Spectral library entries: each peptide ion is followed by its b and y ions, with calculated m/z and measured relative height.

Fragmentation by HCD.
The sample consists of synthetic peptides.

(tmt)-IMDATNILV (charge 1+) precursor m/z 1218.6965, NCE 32
343.254 28 b_1
474.295 17 b_2
589.322 79 b_3
660.359 33 b_4
761.406 30 b_5
875.449 100 b_6
876.450 8 y_8
988.534 62 b_7
1101.618 28 b_8

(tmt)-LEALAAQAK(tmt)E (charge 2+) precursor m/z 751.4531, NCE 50
343.254 52 b_1
472.297 100 b_2
505.318 11 y_2
543.334 64 b_3
576.355 8 y_3
656.418 32 b_4
704.414 2 y_4
727.455 19 b_5
775.451 2 y_5
798.492 7 b_6
846.488 1 y_6
926.551 2 b_7

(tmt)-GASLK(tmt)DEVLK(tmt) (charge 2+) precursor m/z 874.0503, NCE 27
376.276 75 y_1
489.360 25 y_2
515.818 25 b_6++
588.428 25 y_3
686.416 25 b_9++
717.471 100 y_4
1030.630 75 b_6
1371.825 50 b_9

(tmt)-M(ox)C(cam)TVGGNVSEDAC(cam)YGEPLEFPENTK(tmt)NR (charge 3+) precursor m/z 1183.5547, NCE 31
175.119 6 y_1
289.162 3 y_2
323.714 2 y_3++
377.206 4 b_1
431.259 14 y_5++
544.307 22 y_7++
617.841 30 y_8++
638.284 6 b_3
682.362 9 y_9++
737.352 17 b_4
747.467 2 y_4
787.430 100 y_11++
794.374 5 b_5
851.395 4 b_6
851.952 6 y_12++
861.510 4 y_5
880.462 18 y_13++
961.994 14 y_14++
965.438 13 b_7
1042.009 8 y_15++
1064.507 24 b_8
1077.528 42 y_16++
1087.606 41 y_7
1135.042 12 y_17++
1151.539 17 b_9
1199.563 3 y_18++
1234.674 25 y_8
1243.079 8 y_19++
1280.581 7 b_10
1292.613 2 y_20++
1363.717 8 y_9
1378.145 3 y_22++
1395.608 14 b_11
1406.656 7 y_23++
1456.190 2 y_24++
1466.645 8 b_12
1573.854 27 y_11
1759.918 5 y_13
1789.739 2 b_14
1975.803 2 b_16

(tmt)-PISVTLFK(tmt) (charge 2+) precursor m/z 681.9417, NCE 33
327.223 6 b_1
376.276 78 y_1
440.307 93 b_2
523.344 77 y_2
527.339 73 b_3
626.407 58 b_4
636.428 45 y_3
727.455 45 b_5
737.476 100 y_4
836.544 27 y_5
840.539 34 b_6
923.576 62 y_6
987.608 19 b_7
1036.660 12 y_7

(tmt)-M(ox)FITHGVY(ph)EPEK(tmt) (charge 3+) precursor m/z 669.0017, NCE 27
301.689 7 y_3++
376.276 13 y_1
377.206 2 b_1
438.236 17 b_5++
466.747 46 b_6++
487.725 1 y_5++
505.318 4 y_2
516.281 49 b_7++
524.274 2 b_2
537.260 4 y_6++
565.770 15 y_7++
602.371 100 y_3
634.300 21 y_8++
637.796 42 b_8++
684.824 7 y_9++
702.317 100 b_9++
731.414 20 y_4
738.406 12 b_4
750.843 2 b_10++
814.900 1 y_11++
815.365 5 b_11++
875.465 13 b_5
932.486 2 b_6
974.443 24 y_5
1073.512 4 y_6
1130.533 9 y_7

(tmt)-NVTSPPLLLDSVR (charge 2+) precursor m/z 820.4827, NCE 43
175.119 51 y_1
274.187 7 y_2
344.213 92 b_1
361.219 100 y_3
443.282 36 b_2
476.246 8 y_4
505.306 1 y_9++
544.329 30 b_3
589.330 4 y_5
631.361 39 b_4
702.414 4 y_6
815.499 2 y_7
912.551 6 y_8
938.551 10 b_7
1009.604 20 y_9
1051.635 3 b_8
1096.636 8 y_10
1197.684 11 y_11
1296.752 5 y_12

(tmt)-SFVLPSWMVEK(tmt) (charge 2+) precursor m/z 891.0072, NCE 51
317.202 100 b_1
376.276 14 y_1
464.271 88 b_2
505.318 7 y_2
563.339 30 b_3
604.387 3 y_3
676.423 8 b_4
735.427 2 y_4